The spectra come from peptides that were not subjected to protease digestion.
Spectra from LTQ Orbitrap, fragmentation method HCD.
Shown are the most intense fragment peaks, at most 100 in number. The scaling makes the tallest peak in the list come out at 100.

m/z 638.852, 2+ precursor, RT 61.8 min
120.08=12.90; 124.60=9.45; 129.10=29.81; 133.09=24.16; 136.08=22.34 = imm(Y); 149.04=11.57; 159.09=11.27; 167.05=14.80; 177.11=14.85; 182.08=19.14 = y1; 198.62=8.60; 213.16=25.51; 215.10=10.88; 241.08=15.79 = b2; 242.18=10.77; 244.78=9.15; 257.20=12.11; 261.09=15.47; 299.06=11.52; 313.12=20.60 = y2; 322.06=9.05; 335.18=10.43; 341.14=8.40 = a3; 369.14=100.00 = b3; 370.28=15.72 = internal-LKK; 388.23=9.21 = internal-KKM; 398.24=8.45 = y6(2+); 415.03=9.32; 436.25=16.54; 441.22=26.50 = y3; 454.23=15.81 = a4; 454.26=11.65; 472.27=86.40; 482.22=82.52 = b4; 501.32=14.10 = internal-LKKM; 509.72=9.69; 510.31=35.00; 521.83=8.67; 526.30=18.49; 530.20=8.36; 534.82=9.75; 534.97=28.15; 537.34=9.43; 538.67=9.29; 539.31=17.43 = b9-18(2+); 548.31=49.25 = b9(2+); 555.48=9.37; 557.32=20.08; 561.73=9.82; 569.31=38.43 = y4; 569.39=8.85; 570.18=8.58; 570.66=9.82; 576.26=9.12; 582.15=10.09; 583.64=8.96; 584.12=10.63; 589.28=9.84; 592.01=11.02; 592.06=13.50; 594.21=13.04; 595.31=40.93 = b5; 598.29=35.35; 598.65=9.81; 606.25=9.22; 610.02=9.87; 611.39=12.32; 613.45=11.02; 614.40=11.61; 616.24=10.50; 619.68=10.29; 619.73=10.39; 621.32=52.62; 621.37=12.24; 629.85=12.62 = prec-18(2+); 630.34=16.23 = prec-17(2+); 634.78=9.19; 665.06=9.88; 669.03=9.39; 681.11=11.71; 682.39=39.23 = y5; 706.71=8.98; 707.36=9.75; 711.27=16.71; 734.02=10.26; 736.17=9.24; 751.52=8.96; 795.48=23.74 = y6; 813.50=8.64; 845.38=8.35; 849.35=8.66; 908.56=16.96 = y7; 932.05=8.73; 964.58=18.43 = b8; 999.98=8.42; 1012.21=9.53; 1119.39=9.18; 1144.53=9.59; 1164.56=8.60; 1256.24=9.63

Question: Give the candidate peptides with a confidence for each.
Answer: (pyro)-QEQLLLKKMY
Posterior probability: 99%

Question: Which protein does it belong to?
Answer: Signal transducer and activator of transcription 1-alpha/beta (STAT1, P42224), residues 194 to 203.

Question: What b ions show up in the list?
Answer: b2, b3, b4, b5, b8 and b9.